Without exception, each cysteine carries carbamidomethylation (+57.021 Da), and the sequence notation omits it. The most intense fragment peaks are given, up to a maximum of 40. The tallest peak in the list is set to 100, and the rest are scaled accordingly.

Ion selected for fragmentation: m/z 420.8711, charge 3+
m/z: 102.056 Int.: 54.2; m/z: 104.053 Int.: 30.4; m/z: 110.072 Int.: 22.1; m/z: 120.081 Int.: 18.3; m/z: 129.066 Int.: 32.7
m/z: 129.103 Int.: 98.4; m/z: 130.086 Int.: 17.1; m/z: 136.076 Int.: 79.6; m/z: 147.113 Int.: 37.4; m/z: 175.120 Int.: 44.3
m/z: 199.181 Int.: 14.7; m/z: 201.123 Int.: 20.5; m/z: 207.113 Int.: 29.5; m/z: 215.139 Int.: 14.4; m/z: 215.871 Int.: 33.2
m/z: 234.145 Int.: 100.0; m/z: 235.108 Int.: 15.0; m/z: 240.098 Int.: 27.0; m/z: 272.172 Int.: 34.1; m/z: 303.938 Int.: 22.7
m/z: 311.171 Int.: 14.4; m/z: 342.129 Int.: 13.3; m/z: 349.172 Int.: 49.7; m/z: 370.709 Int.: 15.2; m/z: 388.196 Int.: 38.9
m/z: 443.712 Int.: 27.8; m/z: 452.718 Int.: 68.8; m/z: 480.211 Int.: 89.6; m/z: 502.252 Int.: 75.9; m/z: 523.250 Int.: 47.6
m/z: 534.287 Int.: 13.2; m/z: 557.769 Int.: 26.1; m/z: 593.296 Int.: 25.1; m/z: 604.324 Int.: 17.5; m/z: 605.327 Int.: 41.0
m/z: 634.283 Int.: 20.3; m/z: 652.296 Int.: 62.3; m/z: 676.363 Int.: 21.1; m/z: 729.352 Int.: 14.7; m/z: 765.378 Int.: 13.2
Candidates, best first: {"EQVEWERER": "confident"}
Modified residues: none; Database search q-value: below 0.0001; Protein match: Protein enabled homolog (Enah, Q03173); Residues: 244-252; Order not shown by the fragments: E1-Q2, W5-E8
Interpreted peaks: 175.120 = y1 +R; 388.196 = y5^2+; 452.718 = y6^2+ +E; 502.252 = y7^2+ +V; 443.712 = y6-H2O^2+; 557.769 = y8-NH3^2+; 240.098 = b2-H2O; 102.056 = a1

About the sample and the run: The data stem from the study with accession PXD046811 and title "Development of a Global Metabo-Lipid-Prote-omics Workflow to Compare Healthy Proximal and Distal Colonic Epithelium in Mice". The analysed material came from Mus musculus. The sample: genotype: wild type; health: healthy. The protein sample was treated with trypsin for digestion. For these measurements the instrument was Q Exactive HF-X and fragmentation was done by HCD.